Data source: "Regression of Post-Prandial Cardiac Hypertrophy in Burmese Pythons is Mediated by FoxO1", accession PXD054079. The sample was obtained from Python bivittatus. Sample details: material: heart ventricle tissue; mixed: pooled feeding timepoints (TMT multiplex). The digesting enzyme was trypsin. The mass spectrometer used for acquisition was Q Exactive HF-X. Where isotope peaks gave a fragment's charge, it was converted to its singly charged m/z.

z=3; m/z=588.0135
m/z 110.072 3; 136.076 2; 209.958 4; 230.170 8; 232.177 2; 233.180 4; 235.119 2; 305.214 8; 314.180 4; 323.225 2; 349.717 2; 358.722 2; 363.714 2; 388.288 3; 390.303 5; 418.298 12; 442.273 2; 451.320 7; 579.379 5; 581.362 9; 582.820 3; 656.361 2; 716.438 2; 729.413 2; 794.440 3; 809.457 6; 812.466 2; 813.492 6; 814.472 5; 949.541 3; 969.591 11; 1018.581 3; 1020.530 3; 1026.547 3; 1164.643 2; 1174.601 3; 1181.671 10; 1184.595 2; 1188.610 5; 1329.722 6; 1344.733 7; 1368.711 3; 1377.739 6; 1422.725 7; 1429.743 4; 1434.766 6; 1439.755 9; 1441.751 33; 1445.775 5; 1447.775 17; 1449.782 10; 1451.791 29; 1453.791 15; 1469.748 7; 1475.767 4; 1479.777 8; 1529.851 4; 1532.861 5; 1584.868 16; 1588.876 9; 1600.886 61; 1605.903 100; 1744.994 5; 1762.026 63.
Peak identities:
451.32: y1 +K[TMTpro]
579.38: y2 +Q
716.44: y3 +H
358.72: y3++
813.49: y4 +P
969.59: y5 +R
1181.67: y7 +PD
1344.73: y8 +Y
418.30: b1 +[TMTpro]-L
581.36: b2 +Y
949.54: b5 +PDR
656.36: b8++ +PHQ
1164.64: y7-NH3
582.82: y7-NH3++
390.30: a1
1762.03: precursor
110.07: Imm-H
136.08: Imm-Y
305.21: whole tag
Potential peptides:
#1 [TMTpro]-LYPDRPHQK[TMTpro] (confidence 90%)
Elemental formula: C68[13C]14H130N18[15N]4O20
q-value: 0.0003
Precursor neutral mass: 1761.019 Da